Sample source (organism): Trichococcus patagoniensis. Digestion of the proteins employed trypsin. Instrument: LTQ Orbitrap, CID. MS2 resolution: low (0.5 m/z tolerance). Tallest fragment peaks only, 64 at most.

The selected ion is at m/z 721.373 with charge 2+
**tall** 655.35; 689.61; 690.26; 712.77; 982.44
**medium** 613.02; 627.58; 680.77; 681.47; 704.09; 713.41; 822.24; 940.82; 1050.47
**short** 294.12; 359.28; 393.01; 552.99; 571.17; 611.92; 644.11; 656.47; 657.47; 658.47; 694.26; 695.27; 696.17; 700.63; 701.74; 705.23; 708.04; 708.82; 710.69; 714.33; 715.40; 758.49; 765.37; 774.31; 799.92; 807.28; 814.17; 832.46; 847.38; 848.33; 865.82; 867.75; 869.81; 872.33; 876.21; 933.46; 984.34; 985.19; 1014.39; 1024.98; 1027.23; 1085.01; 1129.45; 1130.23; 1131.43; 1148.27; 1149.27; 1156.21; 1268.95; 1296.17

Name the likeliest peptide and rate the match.
EAQELIDHLVM(ox)K (confidence 95%)

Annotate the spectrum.
  294.12 y(2)
  571.17 b(5)
  712.77 precursor-18^2+
  758.49 y(6)
  984.34 y(8)
  985.19 y(8) M+1